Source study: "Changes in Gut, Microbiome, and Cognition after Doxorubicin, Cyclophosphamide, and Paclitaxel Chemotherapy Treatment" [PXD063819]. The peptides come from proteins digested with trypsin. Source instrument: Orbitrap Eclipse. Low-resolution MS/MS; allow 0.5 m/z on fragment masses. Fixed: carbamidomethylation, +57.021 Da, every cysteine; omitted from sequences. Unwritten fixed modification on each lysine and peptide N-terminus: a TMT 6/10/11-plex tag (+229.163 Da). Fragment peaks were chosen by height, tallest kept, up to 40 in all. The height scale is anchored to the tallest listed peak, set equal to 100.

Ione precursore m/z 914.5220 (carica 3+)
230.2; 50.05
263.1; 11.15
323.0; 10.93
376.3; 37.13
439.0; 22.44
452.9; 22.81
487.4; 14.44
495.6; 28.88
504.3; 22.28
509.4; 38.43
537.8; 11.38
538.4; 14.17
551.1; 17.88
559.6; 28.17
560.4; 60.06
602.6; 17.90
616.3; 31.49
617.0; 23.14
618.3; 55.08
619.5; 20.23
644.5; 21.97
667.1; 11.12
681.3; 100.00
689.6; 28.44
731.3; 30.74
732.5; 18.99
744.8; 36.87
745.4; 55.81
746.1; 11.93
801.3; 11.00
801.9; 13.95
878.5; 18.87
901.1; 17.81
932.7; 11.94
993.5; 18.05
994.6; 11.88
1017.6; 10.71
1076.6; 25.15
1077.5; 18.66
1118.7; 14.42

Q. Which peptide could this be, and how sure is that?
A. GKPYLTLEQLM(+15.99)DFINQK [99%]

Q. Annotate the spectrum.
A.
| m/z | ion |
|---|---|
| 681.3 | b8(2+) |
| 745.4 | b9(2+) |
| 618.3 | y3 |
| 509.4 | b5(2+) |
| 376.3 | y1 |
| 616.3 | b7(2+) or a2 |
| 731.3 | y4 |
| 452.9 | b4(2+) |
| 504.3 | y2 |
| 644.5 | b2 |
| 732.5 | y4 13C |
| 878.5 | y5 |
| 993.5 | y6 |
| 487.4 | y2-17 |
| 1118.7 | b6 |
| 801.9 | b10(2+) |
| 932.7 | b12(2+) |
| 994.6 | y6 13C |
| 323.0 | b2(2+) |
| 1017.6 | b5 |

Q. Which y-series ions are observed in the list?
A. y1, y2, y3, y4, y5 and y6.

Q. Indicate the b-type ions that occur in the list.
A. b2, b4, b5, b6, b8, b9, b10 and b12.

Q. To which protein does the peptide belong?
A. 1-phosphatidylinositol 4,5-bisphosphate phosphodiesterase beta-3 (Plcb3, P51432), residues 237 to 253.

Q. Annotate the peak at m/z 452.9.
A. Peak at m/z 452.9, assigned b4(2+): the first 4 residues (GKPY), charge 2+.